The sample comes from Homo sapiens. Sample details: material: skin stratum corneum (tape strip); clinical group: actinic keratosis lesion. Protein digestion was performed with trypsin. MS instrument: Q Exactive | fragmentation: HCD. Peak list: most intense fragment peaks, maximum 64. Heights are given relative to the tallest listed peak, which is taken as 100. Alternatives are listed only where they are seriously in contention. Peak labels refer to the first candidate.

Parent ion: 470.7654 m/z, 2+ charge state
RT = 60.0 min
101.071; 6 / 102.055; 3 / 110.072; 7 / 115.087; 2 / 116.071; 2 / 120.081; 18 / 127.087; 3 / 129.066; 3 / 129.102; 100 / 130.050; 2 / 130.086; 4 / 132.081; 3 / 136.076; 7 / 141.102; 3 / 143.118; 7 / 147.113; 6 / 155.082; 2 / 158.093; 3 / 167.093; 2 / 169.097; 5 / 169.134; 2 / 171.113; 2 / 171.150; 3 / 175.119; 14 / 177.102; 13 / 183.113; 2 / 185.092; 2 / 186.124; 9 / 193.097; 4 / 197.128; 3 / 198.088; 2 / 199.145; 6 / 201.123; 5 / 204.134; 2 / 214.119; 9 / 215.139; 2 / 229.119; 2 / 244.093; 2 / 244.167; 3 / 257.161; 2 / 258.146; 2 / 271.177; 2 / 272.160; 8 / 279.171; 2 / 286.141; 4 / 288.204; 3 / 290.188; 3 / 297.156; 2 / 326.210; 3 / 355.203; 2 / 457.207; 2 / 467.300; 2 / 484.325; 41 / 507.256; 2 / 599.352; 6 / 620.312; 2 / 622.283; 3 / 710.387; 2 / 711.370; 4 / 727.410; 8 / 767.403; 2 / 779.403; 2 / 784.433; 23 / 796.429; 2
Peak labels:
y(1)+ +R 175.119
y(2)+ +L 288.204
y(4)+ +PV 484.325
y(5)+ +D 599.352
y(6)+ +Q 727.410
y(7)+ +G 784.433
b(2)+ +[+57.0215]-VG 214.119
b(4)+ +QD 457.207
y(1)-NH3+ 158.093
y(2)-NH3+ 271.177
y(4)-NH3+ 467.300
y(6)-NH3+ 710.387
y(6)-H2O++ 355.203
y(7)-NH3+ 767.403
a(1)+ 129.102
a(2)+ 186.124
internal PV-CO 169.134
internal PV 197.128
internal QD 244.093
Imm-Q 101.071
Top hit: [+57.0215]-VGQDPVLR
Confidence: highly likely
Mods: carbamidomethylation on the N-terminus; Theoretical neutral mass: 939.5138 Da; Matched intensity: 59%; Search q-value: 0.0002; Protein match: Single-stranded DNA-binding protein, mitochondrial (SSBP1, Q04837); Position in protein: 39-46; Order not shown by the fragments: P5-V6